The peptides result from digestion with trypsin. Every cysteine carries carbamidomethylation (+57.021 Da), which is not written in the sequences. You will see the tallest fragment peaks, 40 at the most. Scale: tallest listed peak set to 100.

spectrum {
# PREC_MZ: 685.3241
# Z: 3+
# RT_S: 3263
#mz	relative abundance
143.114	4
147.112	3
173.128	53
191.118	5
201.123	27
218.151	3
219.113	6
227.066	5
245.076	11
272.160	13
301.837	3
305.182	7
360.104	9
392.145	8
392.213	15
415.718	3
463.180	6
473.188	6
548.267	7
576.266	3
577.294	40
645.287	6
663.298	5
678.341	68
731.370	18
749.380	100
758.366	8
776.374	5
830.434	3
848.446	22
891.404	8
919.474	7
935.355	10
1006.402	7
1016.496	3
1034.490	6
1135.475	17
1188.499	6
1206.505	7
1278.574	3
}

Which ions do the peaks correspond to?
y1 147.11; a2 173.13; internal-AF-CO 191.12; b2 201.12; y2 218.15; internal-AF 219.11; internal-ED-H2O 227.07; internal-ED 245.08; b3 272.16; y3 305.18; internal-DED 360.10; internal-FED 392.15; y4 392.21; y9-H2O++ 415.72; internal-AFED 463.18; internal-EDLD 473.19; b5 548.27; y6 577.29; b6-H2O 645.29; b6 663.30; y7 678.34; y8-H2O 731.37; y8 749.38; b7-H2O 758.37; b7 776.37; y9-H2O 830.43; y9 848.45; b8 891.40; y10 919.47; y11-H2O 1016.50; b10 1135.48; b11-H2O 1188.50; b11 1206.51; y13 1278.57

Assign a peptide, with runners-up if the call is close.
  TVAFEDLDEDAVATGQSSAK [almost certain]